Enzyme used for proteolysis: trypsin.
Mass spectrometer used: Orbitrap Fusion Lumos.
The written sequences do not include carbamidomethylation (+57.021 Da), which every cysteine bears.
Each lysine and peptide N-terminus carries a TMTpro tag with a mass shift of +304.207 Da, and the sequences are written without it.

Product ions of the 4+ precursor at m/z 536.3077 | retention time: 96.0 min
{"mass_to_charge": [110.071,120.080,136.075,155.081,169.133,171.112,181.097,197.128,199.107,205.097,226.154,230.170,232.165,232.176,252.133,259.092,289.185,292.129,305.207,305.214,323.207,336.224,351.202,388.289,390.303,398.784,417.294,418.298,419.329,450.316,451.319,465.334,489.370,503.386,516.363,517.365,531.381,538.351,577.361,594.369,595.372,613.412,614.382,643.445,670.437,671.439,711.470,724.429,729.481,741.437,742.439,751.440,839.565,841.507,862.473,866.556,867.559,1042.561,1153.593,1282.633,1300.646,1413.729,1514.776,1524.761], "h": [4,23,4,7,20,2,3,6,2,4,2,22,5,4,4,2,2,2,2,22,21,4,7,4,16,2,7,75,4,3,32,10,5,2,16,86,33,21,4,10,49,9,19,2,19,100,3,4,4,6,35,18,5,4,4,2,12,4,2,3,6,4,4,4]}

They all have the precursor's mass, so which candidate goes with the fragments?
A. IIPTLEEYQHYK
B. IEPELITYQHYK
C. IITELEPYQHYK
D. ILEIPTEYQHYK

A; IIPTLEEYQHYK.

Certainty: very strong, 99%
Fragment annotation:
m/z 418.298: b1
m/z 531.381: b2
m/z 451.319: y1
m/z 305.214: tag ion
m/z 614.382: y2
m/z 751.440: y3
m/z 390.303: a1
m/z 1300.646: y7
m/z 110.071: H immonium
m/z 1413.729: y8
m/z 1514.776: y9
m/z 862.473: y4-NH3
m/z 729.481: b4
m/z 136.075: Y immonium
m/z 1042.561: y5
m/z 711.470: b4-H2O
m/z 1282.633: y7-H2O
m/z 503.386: a2
m/z 1153.593: y6-H2O
Further peaks fit a co-eluting peptide: LVPGPVFGSK [z=3] - b2 517.365, y2 538.351, y3 595.372, b4 671.439, y4 742.439, y5 841.507, b6 867.559